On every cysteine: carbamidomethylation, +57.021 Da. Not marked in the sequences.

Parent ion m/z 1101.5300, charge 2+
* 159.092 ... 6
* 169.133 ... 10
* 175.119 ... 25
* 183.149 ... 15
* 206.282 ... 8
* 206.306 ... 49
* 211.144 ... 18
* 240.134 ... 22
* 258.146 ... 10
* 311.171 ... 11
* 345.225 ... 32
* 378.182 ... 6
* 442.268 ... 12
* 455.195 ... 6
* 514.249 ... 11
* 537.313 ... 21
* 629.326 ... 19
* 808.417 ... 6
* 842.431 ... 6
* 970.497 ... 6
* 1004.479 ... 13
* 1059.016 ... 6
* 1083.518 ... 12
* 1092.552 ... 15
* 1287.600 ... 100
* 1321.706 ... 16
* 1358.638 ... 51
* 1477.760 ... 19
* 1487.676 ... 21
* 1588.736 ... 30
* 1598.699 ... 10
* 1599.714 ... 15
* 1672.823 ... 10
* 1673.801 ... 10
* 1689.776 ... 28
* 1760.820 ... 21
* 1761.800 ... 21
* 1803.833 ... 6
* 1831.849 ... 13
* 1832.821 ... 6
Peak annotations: 175.119 (y1) | 240.134 (b3-H2O) | 258.146 (b3) | 345.225 (y3) | 442.268 (b5) | 1004.479 (y8) | 1092.552 (parent-H2O²⁺) | 1287.600 (y11) | 1358.638 (y12) | 1487.676 (y13) | 1588.736 (y14) | 1689.776 (y15) | 1760.820 (y16) | 1831.849 (y17)
Best match: GSLLAATTEAPGEYFFSDGIR (prob. 90%)
Formula: C99H148N24O33
Calculated monoisotopic mass: 2201.0641 Da
Precursor error: -8.5 ppm
Bond coverage: 11 of 20
Protein: Inosine-5'-monophosphate dehydrogenase 2 (IMPDH2, P12268)
Protein's organism: Homo sapiens
Precursor neutral mass: 2201.045 Da

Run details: The sample originates from Homo sapiens. Experimental condition: strain: OVISE; material: cultured cells; genotype: ARID1A mutant with tet-inducible wild-type ARID1A; treatment: vehicle (DMSO); time: 96 h; medium: RPMI 1640 with 10% fetal calf serum. Fragmentation | HCD.